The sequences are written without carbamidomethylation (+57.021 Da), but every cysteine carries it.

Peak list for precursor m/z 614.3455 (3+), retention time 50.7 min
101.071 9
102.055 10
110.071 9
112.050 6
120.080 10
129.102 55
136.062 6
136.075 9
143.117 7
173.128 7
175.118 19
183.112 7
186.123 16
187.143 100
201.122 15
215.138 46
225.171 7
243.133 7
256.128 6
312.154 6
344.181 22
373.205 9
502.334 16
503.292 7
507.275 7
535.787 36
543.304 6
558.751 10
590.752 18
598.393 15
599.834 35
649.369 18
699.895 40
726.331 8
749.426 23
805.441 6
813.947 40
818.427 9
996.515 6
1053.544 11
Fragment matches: imm E = 102.055, VT-28 internal = 173.128, y1 = 175.118, VT-18 internal = 183.112, KG internal = 186.123, a2 = 187.143, VT internal = 201.122, b2 = 215.138, LE internal = 243.133, b3 = 344.181, y10^2 = 507.275, y11^2 = 535.787, y12^2 = 599.834, y13^2 = 649.369, y14^2 = 699.895, y15^2 = 749.426, y16-17^2 = 805.441, y16^2 = 813.947, y10-17 = 996.515, y11-17 = 1053.544
Sequence: TLEVTVKGPGSGREAAIR - 90%
Modifications: none; Monoisotopic mass: 1840.0167 Da; Mass error: -1.1 ppm; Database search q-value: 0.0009; Protein match: Small ribosomal subunit protein uS11 (rpsK, P04969); Protein positions: 83-100; Taxon: Bacillus subtilis; Neutral mass: 1840.015 Da; Stretches of unproven order: T1-L2, P9-I17

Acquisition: Organism of origin: Bacillus subtilis subsp. subtilis str. 168. The sample: strain: 168 trp+; material: cells (intracellular proteins); extract: Lys-C digest; method: Q Exactive, HCD. Peptide fragmentation: HCD.